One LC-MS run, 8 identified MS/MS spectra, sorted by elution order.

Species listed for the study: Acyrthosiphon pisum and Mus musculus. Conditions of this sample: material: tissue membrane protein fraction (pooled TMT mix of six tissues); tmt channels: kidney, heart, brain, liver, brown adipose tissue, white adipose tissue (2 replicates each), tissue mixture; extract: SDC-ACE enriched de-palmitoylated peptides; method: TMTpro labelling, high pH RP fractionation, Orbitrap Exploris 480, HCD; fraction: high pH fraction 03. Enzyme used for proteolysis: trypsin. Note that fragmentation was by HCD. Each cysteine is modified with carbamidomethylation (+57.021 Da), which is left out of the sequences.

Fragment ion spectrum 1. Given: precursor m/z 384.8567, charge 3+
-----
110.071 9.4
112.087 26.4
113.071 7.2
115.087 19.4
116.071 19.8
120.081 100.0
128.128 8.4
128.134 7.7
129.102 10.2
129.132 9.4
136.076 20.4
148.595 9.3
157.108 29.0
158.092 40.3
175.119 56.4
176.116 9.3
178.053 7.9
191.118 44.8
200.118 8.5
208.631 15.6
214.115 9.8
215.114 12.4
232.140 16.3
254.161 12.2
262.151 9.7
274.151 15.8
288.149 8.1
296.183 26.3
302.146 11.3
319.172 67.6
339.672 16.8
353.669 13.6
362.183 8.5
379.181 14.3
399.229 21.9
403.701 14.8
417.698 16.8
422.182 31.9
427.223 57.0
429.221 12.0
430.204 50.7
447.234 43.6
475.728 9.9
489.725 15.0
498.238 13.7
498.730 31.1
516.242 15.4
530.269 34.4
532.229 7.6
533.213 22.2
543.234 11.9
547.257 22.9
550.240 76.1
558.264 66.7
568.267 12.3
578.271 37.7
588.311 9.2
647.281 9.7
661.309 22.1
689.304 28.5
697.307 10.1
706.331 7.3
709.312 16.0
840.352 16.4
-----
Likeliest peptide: RRMMMQSGR
How sure: 99%
Other contenders: none
Calculated mass: 1151.5474 Da
Error: +0.7 ppm
Measured neutral mass: 1151.548 Da
Order taken from the database: none
Interpreted peaks: imm R-NH3 = 112.087; b2-NH3 2+ = 148.595; b2 2+ = 157.108; y1-NH3 = 158.092; y1 = 175.119; b3-NH3 2+ = 214.115; y2-NH3 = 215.114; y2 = 232.140; b4 2+ = 288.149; b2-NH3 = 296.183; y3-NH3 = 302.146; y3 = 319.172; b5 2+ = 353.669; prec-NH3 3+ = 379.181; b6 2+ = 417.698; b3-NH3 = 427.223; y4-H2O = 429.221; y4-NH3 = 430.204; y4 = 447.234; b8 2+ = 489.725; y8 2+ = 498.730; b4-NH3 = 558.264; y5 = 578.271; b5-NH3 = 689.304; b5 = 706.331; y6 = 709.312; y7 = 840.352

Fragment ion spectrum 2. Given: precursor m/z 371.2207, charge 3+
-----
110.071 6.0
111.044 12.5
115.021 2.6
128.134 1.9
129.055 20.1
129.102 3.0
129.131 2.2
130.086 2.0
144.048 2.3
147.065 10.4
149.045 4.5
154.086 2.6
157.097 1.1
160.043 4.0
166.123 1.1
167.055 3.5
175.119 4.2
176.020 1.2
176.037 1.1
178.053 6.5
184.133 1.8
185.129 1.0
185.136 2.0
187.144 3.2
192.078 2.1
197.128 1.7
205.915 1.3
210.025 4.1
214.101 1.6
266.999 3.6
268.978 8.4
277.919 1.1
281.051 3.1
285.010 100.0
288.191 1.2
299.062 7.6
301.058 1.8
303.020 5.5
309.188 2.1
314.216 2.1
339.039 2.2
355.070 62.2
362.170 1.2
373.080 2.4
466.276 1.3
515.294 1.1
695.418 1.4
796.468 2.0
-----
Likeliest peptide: TTITTKKYR
How sure: 90%
Other contenders: none
Calculated mass: 1110.6397 Da
Error: +0.5 ppm
Measured neutral mass: 1110.640 Da
Order taken from the database: T1-I3, T5-K6, K7-Y8
Interpreted peaks: y1 = 175.119; a3 = 288.191; y3 = 466.276; y5 = 695.418; y6 = 796.468

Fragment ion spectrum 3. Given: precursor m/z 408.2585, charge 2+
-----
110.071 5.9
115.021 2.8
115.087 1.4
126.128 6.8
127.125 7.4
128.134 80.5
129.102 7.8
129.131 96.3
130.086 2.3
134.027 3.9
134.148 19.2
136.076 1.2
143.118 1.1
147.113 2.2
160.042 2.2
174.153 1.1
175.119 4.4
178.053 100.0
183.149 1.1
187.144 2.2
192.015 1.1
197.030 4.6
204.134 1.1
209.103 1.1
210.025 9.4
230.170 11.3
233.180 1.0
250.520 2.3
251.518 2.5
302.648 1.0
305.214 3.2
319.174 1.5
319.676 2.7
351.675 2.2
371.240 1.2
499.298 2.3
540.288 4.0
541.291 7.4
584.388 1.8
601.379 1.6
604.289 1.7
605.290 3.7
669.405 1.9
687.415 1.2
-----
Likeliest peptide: TLRQLGK
How sure: 90%
Other contenders: none
Calculated mass: 814.5025 Da
Error: -0.0 ppm
Measured neutral mass: 814.502 Da
Order taken from the database: T1-L2
Interpreted peaks: y1-H2O = 129.102; y1-NH3 = 130.086; y1 = 147.113; a2 = 187.144; y2 = 204.134; b3 = 371.240; b4 = 499.298; y5 = 601.379; b6 = 669.405

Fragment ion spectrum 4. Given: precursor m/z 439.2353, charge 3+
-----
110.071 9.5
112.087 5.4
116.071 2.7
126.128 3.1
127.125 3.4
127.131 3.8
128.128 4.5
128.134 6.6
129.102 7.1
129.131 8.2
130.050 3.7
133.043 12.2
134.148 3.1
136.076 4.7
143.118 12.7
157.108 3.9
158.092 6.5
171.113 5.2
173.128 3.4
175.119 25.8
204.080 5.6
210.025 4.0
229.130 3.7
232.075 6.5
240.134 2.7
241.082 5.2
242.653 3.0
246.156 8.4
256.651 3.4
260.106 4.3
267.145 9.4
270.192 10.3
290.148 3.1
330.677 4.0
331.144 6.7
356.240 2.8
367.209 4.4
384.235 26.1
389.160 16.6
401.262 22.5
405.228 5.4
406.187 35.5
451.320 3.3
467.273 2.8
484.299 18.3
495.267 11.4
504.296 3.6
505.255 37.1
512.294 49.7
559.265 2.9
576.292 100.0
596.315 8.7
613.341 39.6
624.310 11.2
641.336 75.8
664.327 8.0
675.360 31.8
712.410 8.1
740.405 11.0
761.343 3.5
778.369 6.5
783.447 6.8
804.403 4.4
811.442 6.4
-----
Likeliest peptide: RLNQEVAVCAR
How sure: 99%
Other contenders: none
Calculated mass: 1314.6827 Da
Error: +1.1 ppm
Measured neutral mass: 1314.684 Da
Order taken from the database: R1-L2
Interpreted peaks: imm R-NH3 = 112.087; imm C(cam) = 133.043; VA-CO internal = 143.118; y1-H2O = 157.108; y1-NH3 = 158.092; VA internal = 171.113; y1 = 175.119; CA-CO internal = 204.080; y2-NH3 = 229.130; CA internal = 232.075; y2 = 246.156; b4 2+ = 256.651; VC internal = 260.106; b2 = 270.192; AVC internal = 331.144; a3 = 356.240; b3-NH3 = 367.209; b3 = 384.235; y3-NH3 = 389.160; y3 = 406.187; a4 = 484.299; b4-NH3 = 495.267; y4 = 505.255; b4 = 512.294; y5-NH3 = 559.265; y5 = 576.292; a5 = 613.341; b5-NH3 = 624.310; b5 = 641.336; y6 = 675.360; a6 = 712.410; b6 = 740.405; a7 = 783.447; y7 = 804.403; b7 = 811.442

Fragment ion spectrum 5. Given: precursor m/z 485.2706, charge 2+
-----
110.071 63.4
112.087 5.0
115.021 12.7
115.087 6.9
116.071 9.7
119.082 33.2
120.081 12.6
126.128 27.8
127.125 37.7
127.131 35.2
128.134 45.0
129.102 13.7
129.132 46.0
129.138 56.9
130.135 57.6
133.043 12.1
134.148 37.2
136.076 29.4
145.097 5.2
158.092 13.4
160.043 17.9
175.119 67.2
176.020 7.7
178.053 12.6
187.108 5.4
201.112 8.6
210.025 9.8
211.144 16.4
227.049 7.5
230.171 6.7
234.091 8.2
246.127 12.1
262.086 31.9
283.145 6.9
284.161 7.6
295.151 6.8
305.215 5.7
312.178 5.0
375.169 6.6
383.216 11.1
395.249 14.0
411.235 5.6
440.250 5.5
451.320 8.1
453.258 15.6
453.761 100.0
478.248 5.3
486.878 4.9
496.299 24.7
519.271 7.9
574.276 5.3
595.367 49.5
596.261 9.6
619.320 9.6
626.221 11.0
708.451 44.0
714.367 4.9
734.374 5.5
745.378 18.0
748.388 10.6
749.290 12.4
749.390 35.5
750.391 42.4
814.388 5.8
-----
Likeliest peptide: TCIVIAHR
How sure: 99%
Other contenders: none
Calculated mass: 968.5226 Da
Error: +4.2 ppm
Measured neutral mass: 968.527 Da
Order taken from the database: T1-C2
Interpreted peaks: imm H = 110.071; imm R-NH3 = 112.087; imm C(cam) = 133.043; y1-NH3 = 158.092; y1 = 175.119; a2 = 234.091; b2 = 262.086; y2-NH3 = 295.151; y2 = 312.178; b3 = 375.169; y3 = 383.216; y4 = 496.299; y5 = 595.367; y6 = 708.451

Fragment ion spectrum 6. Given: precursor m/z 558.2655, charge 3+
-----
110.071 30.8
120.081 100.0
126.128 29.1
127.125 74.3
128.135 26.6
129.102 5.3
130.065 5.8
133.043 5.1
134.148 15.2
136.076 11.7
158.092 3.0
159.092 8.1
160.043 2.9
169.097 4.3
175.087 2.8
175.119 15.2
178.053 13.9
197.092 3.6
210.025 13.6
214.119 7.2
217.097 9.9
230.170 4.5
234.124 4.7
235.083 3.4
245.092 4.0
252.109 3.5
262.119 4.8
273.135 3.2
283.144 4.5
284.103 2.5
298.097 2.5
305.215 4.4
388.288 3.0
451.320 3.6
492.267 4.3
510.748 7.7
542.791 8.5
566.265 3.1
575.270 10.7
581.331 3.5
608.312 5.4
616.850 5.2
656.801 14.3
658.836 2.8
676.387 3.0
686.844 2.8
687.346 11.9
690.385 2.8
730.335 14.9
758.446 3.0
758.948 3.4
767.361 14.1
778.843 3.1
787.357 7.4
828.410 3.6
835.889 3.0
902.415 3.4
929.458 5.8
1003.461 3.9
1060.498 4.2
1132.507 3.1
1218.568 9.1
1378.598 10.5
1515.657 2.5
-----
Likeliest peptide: VNFYETCEERVAR
How sure: 99%
Other contenders: none
Calculated mass: 1671.7675 Da
Error: +4.3 ppm
Measured neutral mass: 1671.775 Da
Order taken from the database: T6-A12
Interpreted peaks: imm F = 120.081; imm C(cam) = 133.043; imm Y = 136.076; y1-NH3 = 158.092; y1 = 175.119; b2-NH3 = 197.092; b2 = 214.119; y8 2+ = 510.748; y9-H2O 2+ = 566.265; y9 2+ = 575.270; y10 2+ = 656.801; y11 2+ = 730.335; y12-NH3 2+ = 778.843; y12 2+ = 787.357; y7-NH3 = 902.415; y8-NH3 = 1003.461; y9-NH3 = 1132.507

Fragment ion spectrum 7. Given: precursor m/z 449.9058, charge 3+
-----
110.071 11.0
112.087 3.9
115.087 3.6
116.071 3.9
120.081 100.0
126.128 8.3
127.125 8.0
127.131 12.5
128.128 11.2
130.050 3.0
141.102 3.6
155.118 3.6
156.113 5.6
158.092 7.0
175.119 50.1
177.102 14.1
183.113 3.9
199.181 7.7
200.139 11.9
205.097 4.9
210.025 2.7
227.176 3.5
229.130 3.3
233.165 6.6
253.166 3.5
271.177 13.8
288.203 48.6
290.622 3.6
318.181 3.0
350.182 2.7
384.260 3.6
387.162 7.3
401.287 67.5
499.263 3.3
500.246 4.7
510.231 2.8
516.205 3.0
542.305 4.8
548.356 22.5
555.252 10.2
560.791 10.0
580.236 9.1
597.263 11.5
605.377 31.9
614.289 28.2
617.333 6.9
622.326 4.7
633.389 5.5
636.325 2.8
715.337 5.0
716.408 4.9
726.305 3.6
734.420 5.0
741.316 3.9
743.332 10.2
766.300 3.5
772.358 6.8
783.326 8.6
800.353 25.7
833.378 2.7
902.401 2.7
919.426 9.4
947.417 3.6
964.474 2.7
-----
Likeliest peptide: NLRDDEGFIIR
How sure: 99%
Other contenders: none
Calculated mass: 1346.6943 Da
Error: +1.0 ppm
Measured neutral mass: 1346.696 Da
Order taken from the database: none
Interpreted peaks: imm R-NH3 = 112.087; imm F = 120.081; y1-NH3 = 158.092; y1 = 175.119; GF-CO internal = 177.102; II-CO internal = 199.181; a2 = 200.139; GF internal = 205.097; II internal = 227.176; y2-NH3 = 271.177; y2 = 288.203; GFI internal = 318.181; y3-NH3 = 384.260; RDD internal = 387.162; y3 = 401.287; b4 = 499.263; LRDD internal = 500.246; RDDE internal = 516.205; y4 = 548.356; y9 2+ = 560.791; b5-NH3 = 597.263; y5 = 605.377; b5 = 614.289; y10 2+ = 617.333; a6 = 715.337; y6-H2O = 716.408; b6-NH3 = 726.305; y6 = 734.420; b6 = 743.332; a7 = 772.358; b7-NH3 = 783.326; b7 = 800.353; a8 = 919.426; b8 = 947.417; y8 = 964.474

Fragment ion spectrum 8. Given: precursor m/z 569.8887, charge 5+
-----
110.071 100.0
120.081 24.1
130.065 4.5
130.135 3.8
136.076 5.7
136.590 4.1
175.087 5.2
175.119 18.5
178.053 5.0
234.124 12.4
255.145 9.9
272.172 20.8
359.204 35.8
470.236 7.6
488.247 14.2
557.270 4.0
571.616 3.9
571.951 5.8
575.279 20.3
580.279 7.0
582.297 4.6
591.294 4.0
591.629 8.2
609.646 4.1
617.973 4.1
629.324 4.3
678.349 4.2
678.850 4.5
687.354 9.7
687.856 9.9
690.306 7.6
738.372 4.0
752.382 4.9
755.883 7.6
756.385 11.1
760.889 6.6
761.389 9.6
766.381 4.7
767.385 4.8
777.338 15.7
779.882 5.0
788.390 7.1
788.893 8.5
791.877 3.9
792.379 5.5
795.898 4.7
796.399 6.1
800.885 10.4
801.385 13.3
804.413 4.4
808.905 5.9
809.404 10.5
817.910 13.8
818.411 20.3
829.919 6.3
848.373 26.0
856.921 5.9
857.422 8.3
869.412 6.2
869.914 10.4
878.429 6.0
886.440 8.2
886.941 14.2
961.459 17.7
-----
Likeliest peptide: NFLRCEDRPVVFTHLLASDSESPR
How sure: 99%
Other contenders: none
Calculated mass: 2844.3977 Da
Error: +3.3 ppm
Measured neutral mass: 2844.407 Da
Order taken from the database: N1-F12
Interpreted peaks: imm H = 110.071; imm F = 120.081; y2 2+ = 136.590; y1 = 175.119; a2 = 234.124; y2-NH3 = 255.145; y2 = 272.172; y3 = 359.204; y4-H2O = 470.236; y4 = 488.247; y5-H2O = 557.270; y5 = 575.279; b14 3+ = 591.294; b14 3+ M+1 = 591.629; y6 = 690.306; b12 2+ = 767.385; y7 = 777.338; b13-H2O 2+ = 808.905; b13-NH3 2+ = 809.404; b13 2+ = 817.910; b13 2+ M+1 = 818.411; y8 = 848.373; b14 2+ = 886.440; b14 2+ M+1 = 886.941; y9 = 961.459